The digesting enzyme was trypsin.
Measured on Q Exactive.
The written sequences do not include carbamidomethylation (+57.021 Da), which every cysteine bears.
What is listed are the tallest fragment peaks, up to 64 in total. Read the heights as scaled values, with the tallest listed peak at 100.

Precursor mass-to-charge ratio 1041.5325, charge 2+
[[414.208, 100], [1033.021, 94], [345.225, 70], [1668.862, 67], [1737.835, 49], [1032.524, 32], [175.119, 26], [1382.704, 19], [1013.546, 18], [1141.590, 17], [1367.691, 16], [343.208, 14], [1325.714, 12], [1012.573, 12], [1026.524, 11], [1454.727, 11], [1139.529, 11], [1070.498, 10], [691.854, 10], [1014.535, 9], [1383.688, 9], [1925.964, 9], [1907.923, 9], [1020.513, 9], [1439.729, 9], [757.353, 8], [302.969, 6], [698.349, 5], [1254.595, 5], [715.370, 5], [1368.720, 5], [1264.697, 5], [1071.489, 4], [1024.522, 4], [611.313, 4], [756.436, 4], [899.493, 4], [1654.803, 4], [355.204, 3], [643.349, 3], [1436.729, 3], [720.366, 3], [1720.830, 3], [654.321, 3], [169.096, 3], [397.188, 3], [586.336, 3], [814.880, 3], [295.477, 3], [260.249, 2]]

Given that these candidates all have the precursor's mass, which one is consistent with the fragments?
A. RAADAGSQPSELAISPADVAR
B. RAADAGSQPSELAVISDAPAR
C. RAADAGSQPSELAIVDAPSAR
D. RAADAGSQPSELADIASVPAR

Candidate A.

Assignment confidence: firm
Peak annotations: 175.119: y1, 345.225: y3, 715.370: y7, 899.493: y9, 1012.573: y10, 1325.714: y13, 1668.862: y17, 1925.964: y20, 414.208: b4, 757.353: b8, 1070.498: b11, 1254.595: b13, 1367.691: b14, 1454.727: b15, 1737.835: b18, 1907.923: b20, 611.313: y6-NH3, 698.349: y7-NH3, 397.188: b4-NH3, 1436.729: b15-H2O, 1720.830: b18-NH3, 1032.524: prec-H2O++, 1033.021: prec-NH3++, 169.096: internal-PA